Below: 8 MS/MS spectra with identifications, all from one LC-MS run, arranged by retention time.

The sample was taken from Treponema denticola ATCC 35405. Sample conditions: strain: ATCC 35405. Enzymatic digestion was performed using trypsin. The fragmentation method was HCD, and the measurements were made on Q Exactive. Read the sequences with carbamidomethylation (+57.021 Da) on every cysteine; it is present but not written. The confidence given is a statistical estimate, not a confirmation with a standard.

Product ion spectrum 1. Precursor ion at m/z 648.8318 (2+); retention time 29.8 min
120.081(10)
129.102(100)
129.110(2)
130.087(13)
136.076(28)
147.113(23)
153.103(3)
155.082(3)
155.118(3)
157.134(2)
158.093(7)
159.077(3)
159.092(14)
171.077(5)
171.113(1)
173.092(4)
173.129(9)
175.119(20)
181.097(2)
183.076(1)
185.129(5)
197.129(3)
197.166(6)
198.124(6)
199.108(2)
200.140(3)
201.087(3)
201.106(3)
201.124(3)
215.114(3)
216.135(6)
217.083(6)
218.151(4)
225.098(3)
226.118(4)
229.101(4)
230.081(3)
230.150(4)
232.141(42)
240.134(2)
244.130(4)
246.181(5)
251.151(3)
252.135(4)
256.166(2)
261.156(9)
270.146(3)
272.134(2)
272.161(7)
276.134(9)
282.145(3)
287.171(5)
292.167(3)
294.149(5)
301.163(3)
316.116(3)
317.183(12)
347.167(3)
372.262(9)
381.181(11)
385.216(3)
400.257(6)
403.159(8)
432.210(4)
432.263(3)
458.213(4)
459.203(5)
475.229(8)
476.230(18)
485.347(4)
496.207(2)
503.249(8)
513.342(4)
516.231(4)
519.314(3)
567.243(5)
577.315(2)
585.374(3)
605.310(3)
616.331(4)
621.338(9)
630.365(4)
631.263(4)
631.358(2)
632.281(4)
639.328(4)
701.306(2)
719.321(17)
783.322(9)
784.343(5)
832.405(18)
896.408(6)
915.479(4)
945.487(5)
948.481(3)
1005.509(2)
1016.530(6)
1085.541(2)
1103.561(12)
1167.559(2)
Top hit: KSAILSEADSM[Oxidation]K at M+1
Confidence: 99%
Fragment matches:
m/z 147.113: y(1)
m/z 294.149: y(2)
m/z 381.181: y(3)
m/z 496.207: y(4)
m/z 567.243: y(5)
m/z 783.322: y(7)
m/z 896.408: y(8)
m/z 1167.559: y(11)
m/z 216.135: b(2)
m/z 287.171: b(3)
m/z 400.257: b(4)
m/z 513.342: b(5)
m/z 915.479: b(9)
m/z 129.102: y(1)-H2O
m/z 130.087: y(1)-NH3
m/z 230.150: y(2)-CH4SO
m/z 317.183: y(3)-CH4SO
m/z 432.210: y(4)-CH4SO
m/z 503.249: y(5)-CH4SO
m/z 719.321: y(7)-CH4SO
m/z 832.405: y(8)-CH4SO
m/z 945.487: y(9)-CH4SO
m/z 1016.530: y(10)-CH4SO
m/z 1103.561: y(11)-CH4SO
m/z 198.124: b(2)-H2O
m/z 199.108: b(2)-NH3
m/z 270.146: b(3)-NH3
m/z 372.262: a(4)
m/z 485.347: a(5)
m/z 616.331: prec-CH4SO++
m/z 639.328: prec-H2O++

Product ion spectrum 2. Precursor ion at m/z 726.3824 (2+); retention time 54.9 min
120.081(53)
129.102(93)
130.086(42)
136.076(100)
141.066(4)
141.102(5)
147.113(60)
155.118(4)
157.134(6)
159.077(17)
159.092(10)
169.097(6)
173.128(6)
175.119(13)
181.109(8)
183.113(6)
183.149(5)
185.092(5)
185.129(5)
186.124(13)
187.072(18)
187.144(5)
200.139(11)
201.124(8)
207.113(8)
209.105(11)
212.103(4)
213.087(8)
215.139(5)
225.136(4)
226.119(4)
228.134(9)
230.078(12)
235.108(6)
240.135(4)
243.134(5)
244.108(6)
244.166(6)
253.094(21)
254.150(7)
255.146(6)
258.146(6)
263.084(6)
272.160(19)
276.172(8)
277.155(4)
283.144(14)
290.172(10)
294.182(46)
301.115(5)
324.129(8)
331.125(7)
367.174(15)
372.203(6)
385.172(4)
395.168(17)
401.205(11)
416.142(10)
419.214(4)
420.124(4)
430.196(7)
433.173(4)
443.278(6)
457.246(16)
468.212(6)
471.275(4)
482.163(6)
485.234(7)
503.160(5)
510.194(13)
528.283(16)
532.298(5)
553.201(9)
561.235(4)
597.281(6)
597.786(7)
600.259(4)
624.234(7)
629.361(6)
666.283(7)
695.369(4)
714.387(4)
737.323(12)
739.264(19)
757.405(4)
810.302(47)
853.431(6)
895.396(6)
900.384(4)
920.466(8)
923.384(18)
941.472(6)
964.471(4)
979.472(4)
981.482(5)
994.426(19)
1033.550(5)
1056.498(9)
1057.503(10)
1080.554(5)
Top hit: KGWVQASYLEE[Methyl]K
Confidence: 85%
Fragment matches:
m/z 147.113: y(1)
m/z 290.172: y(2)
m/z 419.214: y(3)
m/z 532.298: y(4)
m/z 695.369: y(5)
m/z 853.431: y(7)
m/z 981.482: y(8)
m/z 1080.554: y(9)
m/z 186.124: b(2)
m/z 372.203: b(3)
m/z 471.275: b(4)
m/z 757.405: b(7)
m/z 920.466: b(8)
m/z 1033.550: b(9)
m/z 129.102: y(1)-H2O
m/z 130.086: y(1)-NH3
m/z 272.160: y(2)-H2O
m/z 401.205: y(3)-H2O
m/z 964.471: y(8)-NH3
m/z 169.097: b(2)-NH3
m/z 443.278: a(4)
m/z 136.076: immonium Y
m/z 159.092: immonium W

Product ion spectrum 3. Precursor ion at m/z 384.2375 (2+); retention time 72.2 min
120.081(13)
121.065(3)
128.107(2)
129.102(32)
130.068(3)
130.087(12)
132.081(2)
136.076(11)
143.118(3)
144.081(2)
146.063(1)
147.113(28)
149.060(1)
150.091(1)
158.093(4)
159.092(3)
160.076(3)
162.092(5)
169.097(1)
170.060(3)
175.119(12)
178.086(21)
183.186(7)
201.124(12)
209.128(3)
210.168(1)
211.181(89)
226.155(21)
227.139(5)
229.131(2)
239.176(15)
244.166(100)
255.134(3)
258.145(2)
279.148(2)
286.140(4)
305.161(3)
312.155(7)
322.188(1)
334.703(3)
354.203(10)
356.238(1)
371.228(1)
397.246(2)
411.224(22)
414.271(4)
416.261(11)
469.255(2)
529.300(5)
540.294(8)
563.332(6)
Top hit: [Delta:H(2)C(2)]-VIDGIPK
Confidence: 90%
Fragment matches:
m/z 147.113: y(1)
m/z 244.166: y(2)
m/z 414.271: y(4)
m/z 529.300: y(5)
m/z 239.176: b(2)
m/z 354.203: b(3)
m/z 411.224: b(4)
m/z 129.102: y(1)-H2O
m/z 130.087: y(1)-NH3
m/z 226.155: y(2)-H2O
m/z 227.139: y(2)-NH3
m/z 397.246: y(4)-NH3
m/z 211.181: a(2)
m/z 286.140: int. IDG

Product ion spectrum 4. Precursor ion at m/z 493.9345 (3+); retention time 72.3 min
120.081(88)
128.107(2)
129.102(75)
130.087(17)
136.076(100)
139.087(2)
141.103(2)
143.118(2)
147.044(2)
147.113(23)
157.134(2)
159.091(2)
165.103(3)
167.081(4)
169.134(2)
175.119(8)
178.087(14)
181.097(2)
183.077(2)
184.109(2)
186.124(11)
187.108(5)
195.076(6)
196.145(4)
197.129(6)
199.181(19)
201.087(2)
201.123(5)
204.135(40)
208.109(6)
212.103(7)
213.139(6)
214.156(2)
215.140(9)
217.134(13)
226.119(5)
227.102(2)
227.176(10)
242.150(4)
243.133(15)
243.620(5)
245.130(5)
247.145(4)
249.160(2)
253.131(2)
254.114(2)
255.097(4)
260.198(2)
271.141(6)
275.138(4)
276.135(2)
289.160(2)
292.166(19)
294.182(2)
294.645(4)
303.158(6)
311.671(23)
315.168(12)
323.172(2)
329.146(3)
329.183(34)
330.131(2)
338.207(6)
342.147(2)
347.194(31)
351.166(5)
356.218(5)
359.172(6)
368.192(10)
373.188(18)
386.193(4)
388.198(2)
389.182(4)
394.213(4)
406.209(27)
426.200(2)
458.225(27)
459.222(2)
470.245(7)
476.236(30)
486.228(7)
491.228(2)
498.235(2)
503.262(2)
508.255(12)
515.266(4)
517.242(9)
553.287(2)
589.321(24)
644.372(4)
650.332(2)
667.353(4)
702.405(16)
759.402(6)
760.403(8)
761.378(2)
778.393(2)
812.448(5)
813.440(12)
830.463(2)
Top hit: YKNPFQLLEE[Methyl]GK
Confidence: 90%
Fragment matches:
m/z 147.113: y(1)
m/z 204.135: y(2)
m/z 347.194: y(3)
m/z 476.236: y(4)
m/z 589.321: y(5)
m/z 702.405: y(6)
m/z 830.463: y(7)
m/z 292.166: b(2)
m/z 406.209: b(3)
m/z 503.262: b(4)
m/z 650.332: b(5)
m/z 778.393: b(6)
m/z 129.102: y(1)-H2O
m/z 130.087: y(1)-NH3
m/z 186.124: y(2)-H2O
m/z 187.108: y(2)-NH3
m/z 329.183: y(3)-H2O
m/z 458.225: y(4)-H2O
m/z 812.448: y(7)-H2O
m/z 813.440: y(7)-NH3
m/z 275.138: b(2)-NH3
m/z 388.198: b(3)-H2O
m/z 389.182: b(3)-NH3
m/z 243.620: b(4)-NH3++
m/z 183.077: int. E[Methyl]G-H2O
m/z 184.109: int. NP-CO
m/z 199.181: int. LL-CO
m/z 201.087: int. E[Methyl]G
m/z 212.103: int. NP
m/z 214.156: int. QL-CO
m/z 215.140: int. LE-CO
m/z 217.134: int. PF-CO
m/z 227.176: int. LL
m/z 242.150: int. QL
m/z 243.133: int. LE
m/z 245.130: int. PF
m/z 276.135: int. FQ
m/z 330.131: int. EE[Methyl]G
m/z 338.207: int. LLE-H2O
m/z 356.218: int. LLE
m/z 359.172: int. NPF
m/z 373.188: int. PFQ
m/z 386.193: int. LEE[Methyl]
m/z 120.081: immonium F
m/z 136.076: immonium Y

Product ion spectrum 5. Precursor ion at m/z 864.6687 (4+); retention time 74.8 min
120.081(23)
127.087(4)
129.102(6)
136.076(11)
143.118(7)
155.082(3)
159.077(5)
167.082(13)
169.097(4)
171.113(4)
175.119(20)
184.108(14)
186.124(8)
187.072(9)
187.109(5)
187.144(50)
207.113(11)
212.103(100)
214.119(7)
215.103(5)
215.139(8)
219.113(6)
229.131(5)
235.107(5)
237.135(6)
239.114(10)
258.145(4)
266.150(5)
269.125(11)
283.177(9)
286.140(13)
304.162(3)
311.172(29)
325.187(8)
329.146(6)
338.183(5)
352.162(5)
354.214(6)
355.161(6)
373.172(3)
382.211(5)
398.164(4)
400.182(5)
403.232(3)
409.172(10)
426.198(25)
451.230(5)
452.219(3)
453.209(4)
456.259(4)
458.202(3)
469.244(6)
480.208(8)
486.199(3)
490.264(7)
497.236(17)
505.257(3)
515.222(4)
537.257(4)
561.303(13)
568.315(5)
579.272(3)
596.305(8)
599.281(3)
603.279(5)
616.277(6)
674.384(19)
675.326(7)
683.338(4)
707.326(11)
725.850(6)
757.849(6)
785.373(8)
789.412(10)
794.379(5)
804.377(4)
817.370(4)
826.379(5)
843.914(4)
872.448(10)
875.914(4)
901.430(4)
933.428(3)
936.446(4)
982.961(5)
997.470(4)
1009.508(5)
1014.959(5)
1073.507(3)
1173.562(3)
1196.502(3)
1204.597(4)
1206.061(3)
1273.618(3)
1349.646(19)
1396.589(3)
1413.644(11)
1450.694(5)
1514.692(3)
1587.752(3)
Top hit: TLPNVDAVSFGPNLYDVHTPNEHM[Oxidation]DIASVER at M+2
Confidence: 95%
Fragment matches:
m/z 175.119: y(1)
m/z 304.162: y(2)
m/z 403.232: y(3)
m/z 490.264: y(4)
m/z 561.303: y(5)
m/z 674.384: y(6)
m/z 789.412: y(7)
m/z 936.446: y(8)
m/z 1073.507: y(9)
m/z 537.257: y(9)++
m/z 1413.644: y(12)
m/z 707.326: y(12)++
m/z 1514.692: y(13)
m/z 757.849: y(13)++
m/z 826.379: y(14)++
m/z 875.914: y(15)++
m/z 933.428: y(16)++
m/z 1014.959: y(17)++
m/z 215.139: b(2)
m/z 872.448: y(8)-CH4SO
m/z 1009.508: y(9)-CH4SO
m/z 505.257: y(9)-CH4SO++
m/z 1349.646: y(12)-CH4SO
m/z 675.326: y(12)-CH4SO++
m/z 1450.694: y(13)-CH4SO
m/z 725.850: y(13)-CH4SO++
m/z 1587.752: y(14)-CH4SO
m/z 794.379: y(14)-CH4SO++
m/z 817.370: y(14)-H2O++
m/z 843.914: y(15)-CH4SO++
m/z 901.430: y(16)-CH4SO++
m/z 982.961: y(17)-CH4SO++
m/z 187.144: a(2)
m/z 258.145: int. AVS
m/z 269.125: int. GPN
m/z 286.140: int. VDA
m/z 311.172: int. PNV
m/z 325.187: int. LPN
m/z 329.146: int. NVD
m/z 338.183: int. VHT
m/z 352.162: int. DVH
m/z 373.172: int. DAVS
m/z 382.211: int. GPNL
m/z 400.182: int. NVDA
m/z 426.198: int. PNVD
m/z 453.209: int. DVHT
m/z 497.236: int. PNVDA
m/z 515.222: int. YDVH
m/z 596.305: int. PNVDAV
m/z 603.279: int. PNLYD
m/z 120.081: immonium F
m/z 136.076: immonium Y

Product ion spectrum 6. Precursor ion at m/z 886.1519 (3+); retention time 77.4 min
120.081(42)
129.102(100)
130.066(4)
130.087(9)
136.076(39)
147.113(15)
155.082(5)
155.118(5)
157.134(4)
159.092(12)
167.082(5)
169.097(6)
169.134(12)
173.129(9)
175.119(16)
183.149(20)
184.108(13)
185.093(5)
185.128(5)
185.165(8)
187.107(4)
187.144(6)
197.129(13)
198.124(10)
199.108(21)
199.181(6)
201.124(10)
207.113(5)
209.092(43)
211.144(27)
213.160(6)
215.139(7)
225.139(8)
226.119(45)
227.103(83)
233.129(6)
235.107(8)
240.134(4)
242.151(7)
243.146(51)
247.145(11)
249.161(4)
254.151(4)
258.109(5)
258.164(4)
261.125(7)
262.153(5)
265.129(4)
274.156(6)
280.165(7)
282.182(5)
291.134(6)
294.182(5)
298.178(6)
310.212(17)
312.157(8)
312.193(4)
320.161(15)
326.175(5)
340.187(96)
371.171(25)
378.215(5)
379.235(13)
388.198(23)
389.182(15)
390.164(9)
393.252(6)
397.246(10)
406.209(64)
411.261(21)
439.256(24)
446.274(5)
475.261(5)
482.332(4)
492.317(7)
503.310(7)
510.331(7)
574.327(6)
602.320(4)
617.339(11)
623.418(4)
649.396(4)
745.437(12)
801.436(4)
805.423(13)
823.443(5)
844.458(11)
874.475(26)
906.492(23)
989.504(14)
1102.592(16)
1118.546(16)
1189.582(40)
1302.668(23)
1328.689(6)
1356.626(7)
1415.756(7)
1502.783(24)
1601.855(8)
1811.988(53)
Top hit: NKYPELVPLVSLIAEDEKNGALSR at M+1
Confidence: 99%
Fragment matches:
m/z 175.119: y(1)
m/z 262.153: y(2)
m/z 446.274: y(4)
m/z 617.339: y(6)
m/z 745.437: y(7)
m/z 874.475: y(8)
m/z 989.504: y(9)
m/z 1118.546: y(10)
m/z 1189.582: y(11)
m/z 1302.668: y(12)
m/z 1415.756: y(13)
m/z 1502.783: y(14)
m/z 1601.855: y(15)
m/z 801.436: y(15)++
m/z 1811.988: y(17)
m/z 906.492: y(17)++
m/z 243.146: b(2)
m/z 406.209: b(3)
m/z 844.458: b(7)
m/z 225.139: b(2)-H2O
m/z 226.119: b(2)-NH3
m/z 388.198: b(3)-H2O
m/z 389.182: b(3)-NH3
m/z 378.215: a(3)
m/z 242.151: int. GAL
m/z 310.212: int. LVP
m/z 340.187: int. PEL
m/z 390.164: int. YPE
m/z 397.246: int. PLVS
m/z 439.256: int. PELV
m/z 510.331: int. PLVSL
m/z 623.418: int. PLVSLI
m/z 649.396: int. PELVPL
m/z 136.076: immonium Y

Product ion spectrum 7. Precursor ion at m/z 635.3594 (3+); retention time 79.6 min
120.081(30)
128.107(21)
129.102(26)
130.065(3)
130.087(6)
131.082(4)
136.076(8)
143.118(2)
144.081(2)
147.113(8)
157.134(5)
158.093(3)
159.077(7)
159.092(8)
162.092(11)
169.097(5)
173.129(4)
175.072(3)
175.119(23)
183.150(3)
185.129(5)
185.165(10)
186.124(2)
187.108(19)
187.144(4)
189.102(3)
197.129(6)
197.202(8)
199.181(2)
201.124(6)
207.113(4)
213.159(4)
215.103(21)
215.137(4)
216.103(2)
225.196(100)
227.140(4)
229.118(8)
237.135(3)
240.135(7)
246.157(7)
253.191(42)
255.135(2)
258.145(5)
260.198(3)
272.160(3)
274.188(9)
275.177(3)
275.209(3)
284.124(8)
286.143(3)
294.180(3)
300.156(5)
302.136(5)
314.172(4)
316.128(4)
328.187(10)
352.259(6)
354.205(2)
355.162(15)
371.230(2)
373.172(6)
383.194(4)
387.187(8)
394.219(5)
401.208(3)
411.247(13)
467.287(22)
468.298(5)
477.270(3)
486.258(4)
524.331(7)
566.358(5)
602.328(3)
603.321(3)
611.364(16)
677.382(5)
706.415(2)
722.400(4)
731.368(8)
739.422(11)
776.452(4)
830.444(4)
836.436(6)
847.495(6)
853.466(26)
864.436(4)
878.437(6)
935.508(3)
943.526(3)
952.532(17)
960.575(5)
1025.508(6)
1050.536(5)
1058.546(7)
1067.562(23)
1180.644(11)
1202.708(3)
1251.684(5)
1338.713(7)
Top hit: [Delta:H(2)C(2)]-IIVDVSALDVNQSLHVR
Confidence: 90%
Fragment matches:
m/z 175.119: y(1)
m/z 274.188: y(2)
m/z 411.247: y(3)
m/z 524.331: y(4)
m/z 611.364: y(5)
m/z 739.422: y(6)
m/z 853.466: y(7)
m/z 1067.562: y(9)
m/z 1180.644: y(10)
m/z 1251.684: y(11)
m/z 1338.713: y(12)
m/z 253.191: b(2)
m/z 352.259: b(3)
m/z 467.287: b(4)
m/z 566.358: b(5)
m/z 952.532: b(9)
m/z 158.093: y(1)-NH3
m/z 394.219: y(3)-NH3
m/z 722.400: y(6)-NH3
m/z 836.436: y(7)-NH3
m/z 935.508: y(8)-NH3
m/z 1050.536: y(9)-NH3
m/z 706.415: b(7)-H2O
m/z 225.196: a(2)
m/z 131.082: int. SA-CO
m/z 157.134: int. AL-CO
m/z 159.077: int. SA
m/z 169.097: int. VS-H2O
m/z 173.129: int. SL-CO
m/z 185.129: int. AL
m/z 185.165: int. IV-CO
m/z 187.108: int. VS
m/z 201.124: int. SL
m/z 213.159: int. IV
m/z 215.103: int. VD
m/z 229.118: int. LD
m/z 237.135: int. HV
m/z 240.135: int. VSA-H2O
m/z 258.145: int. VSA
m/z 272.160: int. SAL
m/z 284.124: int. DVS-H2O
m/z 300.156: int. ALD
m/z 302.136: int. DVS
m/z 314.172: int. VDV
m/z 328.187: int. IVD
m/z 371.230: int. VSAL
m/z 373.172: int. DVSA
m/z 387.187: int. SALD

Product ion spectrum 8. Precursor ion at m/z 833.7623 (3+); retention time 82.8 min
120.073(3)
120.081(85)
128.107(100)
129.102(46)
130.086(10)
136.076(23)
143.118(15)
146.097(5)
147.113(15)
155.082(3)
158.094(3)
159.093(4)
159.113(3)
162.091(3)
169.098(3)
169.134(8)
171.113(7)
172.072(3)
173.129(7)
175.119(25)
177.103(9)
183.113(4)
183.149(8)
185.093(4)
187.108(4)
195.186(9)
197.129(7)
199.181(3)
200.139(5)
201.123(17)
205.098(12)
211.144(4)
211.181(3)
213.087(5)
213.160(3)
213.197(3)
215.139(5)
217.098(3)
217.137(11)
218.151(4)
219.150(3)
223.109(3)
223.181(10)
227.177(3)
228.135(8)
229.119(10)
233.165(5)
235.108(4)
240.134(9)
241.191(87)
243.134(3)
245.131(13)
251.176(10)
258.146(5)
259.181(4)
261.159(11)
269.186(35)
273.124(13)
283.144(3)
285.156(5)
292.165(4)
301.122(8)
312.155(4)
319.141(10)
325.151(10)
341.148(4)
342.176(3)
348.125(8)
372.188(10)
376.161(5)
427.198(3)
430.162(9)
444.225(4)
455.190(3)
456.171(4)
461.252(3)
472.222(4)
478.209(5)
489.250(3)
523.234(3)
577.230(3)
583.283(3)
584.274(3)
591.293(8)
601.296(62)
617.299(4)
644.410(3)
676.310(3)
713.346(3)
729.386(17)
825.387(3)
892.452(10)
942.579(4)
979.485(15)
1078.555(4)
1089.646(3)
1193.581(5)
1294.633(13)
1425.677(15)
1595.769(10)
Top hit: [Acetyl]-LLFGFGNIGIMTDVSYKPDQNK
Confidence: 85%
Fragment matches:
m/z 147.113: y(1)
m/z 261.159: y(2)
m/z 601.296: y(5)
m/z 729.386: y(6)
m/z 892.452: y(7)
m/z 979.485: y(8)
m/z 1078.555: y(9)
m/z 1193.581: y(10)
m/z 1294.633: y(11)
m/z 1425.677: y(12)
m/z 713.346: y(12)++
m/z 1595.769: y(14)
m/z 269.186: b(2)
m/z 129.102: y(1)-H2O
m/z 130.086: y(1)-NH3
m/z 372.188: y(3)-NH3
m/z 583.283: y(5)-H2O
m/z 584.274: y(5)-NH3
m/z 251.176: b(2)-H2O
m/z 128.107: a(1)
m/z 241.191: a(2)
m/z 143.118: int. IG-CO
m/z 159.113: int. VS-CO
m/z 169.098: int. VS-H2O
m/z 171.113: int. IG
m/z 172.072: int. GN
m/z 177.103: int. FG-CO
m/z 185.093: int. PD-CO
m/z 187.108: int. VS
m/z 200.139: int. NI-CO
m/z 205.098: int. FG
m/z 213.087: int. PD
m/z 217.137: int. IM-CO
m/z 228.135: int. NI
m/z 245.131: int. IM
m/z 285.156: int. GNI
m/z 292.165: int. YK
m/z 319.141: int. FGN
m/z 341.148: int. PDQ
m/z 342.176: int. GNIG
m/z 348.125: int. MTD
m/z 376.161: int. GFGN
m/z 455.190: int. PDQN
m/z 120.081: immonium F
m/z 136.076: immonium Y